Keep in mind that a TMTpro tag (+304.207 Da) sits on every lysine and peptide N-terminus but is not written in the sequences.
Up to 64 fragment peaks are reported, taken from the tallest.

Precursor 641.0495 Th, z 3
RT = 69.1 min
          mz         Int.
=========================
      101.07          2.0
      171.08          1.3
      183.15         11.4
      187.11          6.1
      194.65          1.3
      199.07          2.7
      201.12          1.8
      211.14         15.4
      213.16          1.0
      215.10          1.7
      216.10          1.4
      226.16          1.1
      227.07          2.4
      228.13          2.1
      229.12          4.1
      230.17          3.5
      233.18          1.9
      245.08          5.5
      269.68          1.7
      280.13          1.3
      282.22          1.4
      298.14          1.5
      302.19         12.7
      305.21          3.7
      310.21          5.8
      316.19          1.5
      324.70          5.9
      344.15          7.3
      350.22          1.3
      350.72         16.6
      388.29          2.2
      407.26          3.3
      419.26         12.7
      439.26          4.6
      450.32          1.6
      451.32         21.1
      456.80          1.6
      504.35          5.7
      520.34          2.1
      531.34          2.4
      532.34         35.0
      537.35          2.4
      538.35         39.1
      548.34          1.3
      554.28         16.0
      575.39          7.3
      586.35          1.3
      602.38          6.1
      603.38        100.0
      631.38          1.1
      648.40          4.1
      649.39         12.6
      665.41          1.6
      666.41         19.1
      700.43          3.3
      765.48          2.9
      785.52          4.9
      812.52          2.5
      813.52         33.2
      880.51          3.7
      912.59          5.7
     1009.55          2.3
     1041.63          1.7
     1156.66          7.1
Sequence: NLAPLVEDVQSK (very high, 99%)
Modified residues: only the fixed ones
Molecular formula: C73[13C]14H147N17[15N]4O26
Matched intensity: 85%
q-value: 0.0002
Protein match: Apolipoprotein A-IV (Apoa4, P06728)
Location: 266-277
Organism: Mus musculus
Precursor neutral mass: 1920.127 Da
Matched peaks: 101.07 [imm Q]; 183.15 [int(PL-CO)]; 187.11 [int(DV-CO)]; 201.12 [int(VE-CO)]; 211.14 [int(PL)]; 213.16 [int(LV)]; 215.10 [int(DV)]; 216.10 [int(QS)]; 226.16 [y1++]; 227.07 [int(ED-H2O)]; 228.13 [int(VQ)]; 229.12 [int(VE)]; 245.08 [int(ED)]; 269.68 [y2++]; 305.21 [intact tag]; 310.21 [int(PLV)]; 324.70 [y3-H2O++]; 344.15 [int(VED)]; 419.26 [b1+]; 439.26 [int(PLVE)]; 451.32 [y1+]; 504.35 [a2+]; 520.34 [y2-H2O+]; 532.34 [b2+]; 538.35 [y2+]; 554.28 [int(PLVED)]; 575.39 [a3+]; 586.35 [b3-NH3+]; 603.38 [b3+]; 648.40 [y3-H2O+]; 649.39 [y3-NH3+]; 666.41 [y3+]; 700.43 [b4+]; 765.48 [y4+]; 785.52 [a5+]; 813.52 [b5+]; 880.51 [y5+]; 912.59 [b6+]; 1009.55 [y6+]; 1041.63 [b7+]; 1156.66 [b8+]

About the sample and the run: This sample is of Mus musculus origin. Sample conditions: material: heart tissue; fraction: 40. Protein cleavage by trypsin. The instrument in this experiment was Q Exactive HF; ions were fragmented by HCD.